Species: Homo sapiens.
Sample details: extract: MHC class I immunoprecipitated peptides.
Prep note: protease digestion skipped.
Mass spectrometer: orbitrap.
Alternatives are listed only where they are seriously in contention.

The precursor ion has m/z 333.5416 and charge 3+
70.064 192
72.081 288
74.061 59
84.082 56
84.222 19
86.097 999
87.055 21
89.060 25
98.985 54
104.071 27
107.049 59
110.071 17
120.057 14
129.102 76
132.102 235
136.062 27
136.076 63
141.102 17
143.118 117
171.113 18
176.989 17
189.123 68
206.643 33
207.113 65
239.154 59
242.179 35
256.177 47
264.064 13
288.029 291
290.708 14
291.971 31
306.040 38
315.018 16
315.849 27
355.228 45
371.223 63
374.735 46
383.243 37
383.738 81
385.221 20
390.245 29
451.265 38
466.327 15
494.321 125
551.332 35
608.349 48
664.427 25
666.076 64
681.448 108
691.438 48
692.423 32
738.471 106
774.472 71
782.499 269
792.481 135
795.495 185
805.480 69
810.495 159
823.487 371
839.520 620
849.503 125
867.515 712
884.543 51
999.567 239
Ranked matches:
1) RVRVPTTGI 99%
Modified residues: none; Calculated mass: 997.6033 Da; Error: -0.3 ppm; Share of listed intensity explained: 59%; Cleavages seen: 5 of 8; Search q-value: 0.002; Neutral mass: 997.603 Da; Stretches of unproven order: R1-V2, V4-T6
What each peak is:
- imm L/I, 86.097
- b8, 867.515
- a8, 839.520
- imm V, 72.081
- a7, 782.499
- y1, 132.102
- imm P, 70.064
- b7, 810.495
- b7-H2O, 792.481
- b8-H2O, 849.503
- b4-NH3, 494.321
- y2, 189.123
- imm T, 74.061
- b6-H2O, 691.438
- b2, 256.177
- b6++, 355.228
- b3++, 206.643
- b6-NH3, 692.423
- y2-H2O, 171.113